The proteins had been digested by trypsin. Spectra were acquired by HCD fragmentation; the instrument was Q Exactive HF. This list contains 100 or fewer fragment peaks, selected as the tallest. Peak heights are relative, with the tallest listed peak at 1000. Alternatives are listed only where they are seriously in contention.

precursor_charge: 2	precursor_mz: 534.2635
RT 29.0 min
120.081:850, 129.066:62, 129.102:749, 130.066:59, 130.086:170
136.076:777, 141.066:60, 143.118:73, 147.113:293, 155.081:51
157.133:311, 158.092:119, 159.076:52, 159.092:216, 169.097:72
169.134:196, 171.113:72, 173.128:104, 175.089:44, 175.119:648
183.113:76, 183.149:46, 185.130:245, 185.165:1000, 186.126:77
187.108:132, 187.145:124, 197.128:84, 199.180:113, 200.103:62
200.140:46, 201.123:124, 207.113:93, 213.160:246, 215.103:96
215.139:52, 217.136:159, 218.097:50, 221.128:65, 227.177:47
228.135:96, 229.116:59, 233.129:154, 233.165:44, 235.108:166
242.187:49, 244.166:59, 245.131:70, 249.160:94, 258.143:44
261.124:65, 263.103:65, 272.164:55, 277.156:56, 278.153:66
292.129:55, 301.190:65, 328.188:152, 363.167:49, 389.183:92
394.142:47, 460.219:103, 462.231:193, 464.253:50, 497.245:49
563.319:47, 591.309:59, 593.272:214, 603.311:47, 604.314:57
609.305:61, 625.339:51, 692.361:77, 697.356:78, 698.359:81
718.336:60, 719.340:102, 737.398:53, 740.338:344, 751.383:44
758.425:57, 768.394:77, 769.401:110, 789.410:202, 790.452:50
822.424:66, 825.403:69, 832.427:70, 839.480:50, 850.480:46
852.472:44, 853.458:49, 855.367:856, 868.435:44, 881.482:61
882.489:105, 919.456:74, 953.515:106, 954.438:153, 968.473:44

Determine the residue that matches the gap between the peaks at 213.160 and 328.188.
The spacing comes out at 115.028. That corresponds to aspartate (D), residue mass 115.027.

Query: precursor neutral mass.
Neutral mass: 1066.512 Da; formula: (m/z − 1.00728) × 2.

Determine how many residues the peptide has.
9 residues in total.

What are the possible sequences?
LVDFMATDR
Confidence: very high

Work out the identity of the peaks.
120.081 → imm(F)
158.092 → y1-NH3
175.119 → y1
185.165 → a2
213.160 → b2
328.188 → b3
394.142 → int(DFM)
462.231 → y4
593.272 → y5
740.338 → y6
855.367 → y7
954.438 → y8

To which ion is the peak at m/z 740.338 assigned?
The ion at m/z 740.338 is y6, corresponding to the last 6 residues (FMATDR), charge 1+.

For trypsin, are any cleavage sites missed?
Zero.

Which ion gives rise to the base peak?
The ion at m/z 185.165 is a2, corresponding to the first 2 residues (LV), charge 1+, minus CO.

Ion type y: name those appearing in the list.
y1, y4, y5, y6, y7 and y8.